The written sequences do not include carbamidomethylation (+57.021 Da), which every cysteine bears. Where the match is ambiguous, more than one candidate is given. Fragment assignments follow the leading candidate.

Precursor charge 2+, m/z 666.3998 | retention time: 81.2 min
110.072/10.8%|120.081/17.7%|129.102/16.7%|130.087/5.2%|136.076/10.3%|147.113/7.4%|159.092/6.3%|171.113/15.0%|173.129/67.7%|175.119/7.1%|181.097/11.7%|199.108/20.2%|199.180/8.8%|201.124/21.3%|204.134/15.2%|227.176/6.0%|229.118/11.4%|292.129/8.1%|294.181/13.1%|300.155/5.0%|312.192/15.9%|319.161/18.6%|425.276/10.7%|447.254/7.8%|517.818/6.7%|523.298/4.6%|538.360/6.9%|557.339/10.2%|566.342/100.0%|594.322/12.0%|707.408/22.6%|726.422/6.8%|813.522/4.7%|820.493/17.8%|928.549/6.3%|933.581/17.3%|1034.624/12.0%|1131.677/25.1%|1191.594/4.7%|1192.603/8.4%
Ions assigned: 147.113 is y1 +K; 204.134 is y2 +G; 319.161 is y3 +D; 447.254 is y4 +K; 594.322 is y5 +F; 707.408 is y6 +I; 820.493 is y7 +I; 933.581 is y8 +L; 1034.624 is y9 +T; 517.818 is y9^2; 1131.677 is y10 +P; 566.342 is y10^2; 201.124 is b2 +SI; 129.102 is y1-H2O; 130.087 is y1-NH3; 557.339 is y10-H2O^2; 173.129 is a2; 171.113 is int PT-CO; 181.097 is int PT-H2O; 199.108 is int PT; 199.180 is int LI-CO; 227.176 is int LI; 294.181 is int IPT-H2O; 312.192 is int IPT; 425.276 is int IPTL; 538.360 is int PTLII; 120.081 is immonium F
Assignment: SIPTLIIFKDGK
Certainty: tentative, 50%
Could also be: SIPTLILFKDGK [tentative, 50%]
Mass alone cannot separate the I and L versions.

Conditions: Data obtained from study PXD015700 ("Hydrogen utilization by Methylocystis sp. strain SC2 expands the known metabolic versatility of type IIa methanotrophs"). Sample: Methylocystis hydrogenophila. Sample details: strain: SC2; material: cells. enzyme=trypsin. Note that the instrument was Q Exactive.